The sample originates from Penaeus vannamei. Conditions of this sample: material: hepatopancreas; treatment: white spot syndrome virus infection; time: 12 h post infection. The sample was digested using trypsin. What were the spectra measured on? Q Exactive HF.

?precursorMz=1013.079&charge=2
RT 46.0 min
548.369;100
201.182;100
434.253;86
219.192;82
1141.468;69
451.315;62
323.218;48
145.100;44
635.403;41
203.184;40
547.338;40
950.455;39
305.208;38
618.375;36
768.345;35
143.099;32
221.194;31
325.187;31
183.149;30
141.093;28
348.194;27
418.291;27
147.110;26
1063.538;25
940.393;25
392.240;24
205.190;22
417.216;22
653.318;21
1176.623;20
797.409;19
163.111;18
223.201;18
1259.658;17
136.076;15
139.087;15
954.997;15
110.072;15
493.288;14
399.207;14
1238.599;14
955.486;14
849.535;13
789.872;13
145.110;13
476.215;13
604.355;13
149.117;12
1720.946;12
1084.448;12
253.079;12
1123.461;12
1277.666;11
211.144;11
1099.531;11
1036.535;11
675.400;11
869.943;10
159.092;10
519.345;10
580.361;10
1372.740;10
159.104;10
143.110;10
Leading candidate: [iTRAQ8plex]-ELAGC[Carbamidomethyl]DLLTISPK[iTRAQ8plex]
Certainty: 99%
Other possibilities: none in contention
Mods: an iTRAQ 8-plex tag on the N-terminus, carbamidomethylation on C5 and an iTRAQ 8-plex tag on K13
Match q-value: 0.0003
Species: Penaeus vannamei
Order taken from the database: C5-D6
Marked peaks: 434.253: b1, 451.315: y1, 519.345: a2, 547.338: b2, 548.369: y2, 618.375: b3, 635.403: y3, 675.400: b4, 849.535: y5, 950.455: b6, 1063.538: b7, 1176.623: b8, 1259.658: b9-H2O, 1277.666: b9, 1372.740: b10-H2O